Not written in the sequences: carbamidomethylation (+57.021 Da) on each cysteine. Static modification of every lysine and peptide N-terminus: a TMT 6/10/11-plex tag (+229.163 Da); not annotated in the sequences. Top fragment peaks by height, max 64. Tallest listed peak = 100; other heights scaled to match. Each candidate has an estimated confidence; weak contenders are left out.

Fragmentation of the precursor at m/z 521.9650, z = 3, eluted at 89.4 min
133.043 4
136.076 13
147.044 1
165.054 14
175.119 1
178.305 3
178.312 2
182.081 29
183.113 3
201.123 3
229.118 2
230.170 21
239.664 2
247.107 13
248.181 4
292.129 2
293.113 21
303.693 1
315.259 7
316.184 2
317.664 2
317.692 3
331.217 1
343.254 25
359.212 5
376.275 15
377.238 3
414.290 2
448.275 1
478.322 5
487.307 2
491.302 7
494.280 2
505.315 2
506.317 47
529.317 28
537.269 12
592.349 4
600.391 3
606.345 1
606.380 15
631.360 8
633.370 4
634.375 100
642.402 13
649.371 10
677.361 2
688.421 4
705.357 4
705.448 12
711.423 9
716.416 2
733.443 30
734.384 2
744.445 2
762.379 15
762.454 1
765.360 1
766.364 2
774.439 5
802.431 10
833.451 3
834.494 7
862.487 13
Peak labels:
imm. C(cam) 133.043
whole tag 230.170
a1 315.259
y4-H2O²⁺ 316.184
b1 343.254
y1 376.275
b2 414.290
y2 491.302
b3 529.317
y3 592.349
y4-H2O 631.360
b4 642.402
y4 649.371
y5-H2O 744.445
y5 762.454
a5 774.439
b5 802.431
First choice: IADLCLGTDK
Certainty: firm, 99%
Elemental formula: C62[13C]8H120N14[15N]2O21S
Monoisotopic mass: 1562.8744 Da
Precursor error: -0.8 ppm
Cleavages seen: 9 of 9
Taxon: Mus musculus
Cleavage: one end was not made by the enzyme
Order taken from the database: none

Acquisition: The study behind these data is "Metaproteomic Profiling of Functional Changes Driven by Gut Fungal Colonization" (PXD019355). Species of origin: Mus musculus. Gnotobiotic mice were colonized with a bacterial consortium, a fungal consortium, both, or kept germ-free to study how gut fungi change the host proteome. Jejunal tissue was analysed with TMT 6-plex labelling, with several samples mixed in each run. Recorded for this sample: material: jejunal tissue. Peptides were produced with trypsin as the protease. Run on Orbitrap Fusion Lumos, fragmented with HCD.